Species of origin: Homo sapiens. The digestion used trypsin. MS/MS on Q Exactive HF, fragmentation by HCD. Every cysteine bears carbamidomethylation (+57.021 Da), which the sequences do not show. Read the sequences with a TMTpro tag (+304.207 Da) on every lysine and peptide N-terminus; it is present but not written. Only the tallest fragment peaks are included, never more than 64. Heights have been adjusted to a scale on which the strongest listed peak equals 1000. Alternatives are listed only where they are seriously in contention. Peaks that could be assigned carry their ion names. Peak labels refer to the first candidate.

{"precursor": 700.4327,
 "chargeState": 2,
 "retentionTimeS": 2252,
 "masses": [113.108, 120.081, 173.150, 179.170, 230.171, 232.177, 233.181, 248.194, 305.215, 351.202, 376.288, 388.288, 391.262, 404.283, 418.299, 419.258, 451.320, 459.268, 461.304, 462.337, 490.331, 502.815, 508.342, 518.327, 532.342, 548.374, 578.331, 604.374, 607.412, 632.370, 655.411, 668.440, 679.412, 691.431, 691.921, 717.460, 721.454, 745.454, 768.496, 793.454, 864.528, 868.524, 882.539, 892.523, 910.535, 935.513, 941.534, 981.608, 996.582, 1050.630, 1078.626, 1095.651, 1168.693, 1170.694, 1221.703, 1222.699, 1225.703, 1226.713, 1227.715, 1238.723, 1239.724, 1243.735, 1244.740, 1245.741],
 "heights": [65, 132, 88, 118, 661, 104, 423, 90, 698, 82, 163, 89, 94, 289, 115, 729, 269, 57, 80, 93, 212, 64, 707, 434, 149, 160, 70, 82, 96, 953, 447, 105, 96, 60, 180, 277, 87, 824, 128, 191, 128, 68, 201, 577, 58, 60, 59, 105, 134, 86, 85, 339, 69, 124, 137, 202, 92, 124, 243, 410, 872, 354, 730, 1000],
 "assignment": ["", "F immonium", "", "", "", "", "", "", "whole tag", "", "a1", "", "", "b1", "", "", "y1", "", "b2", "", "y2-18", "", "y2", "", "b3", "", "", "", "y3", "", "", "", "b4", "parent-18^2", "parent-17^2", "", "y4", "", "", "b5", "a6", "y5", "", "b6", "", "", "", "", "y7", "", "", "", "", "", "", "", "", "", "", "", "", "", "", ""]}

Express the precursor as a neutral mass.
The neutral mass is 1398.851 Da, from (m/z − 1.00728) × 2.

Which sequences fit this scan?
VGAFNVGK (secure, 99%)

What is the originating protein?
Rab3 GTPase-activating protein non-catalytic subunit (RAB3GAP2, Q9H2M9), residues 486 to 493.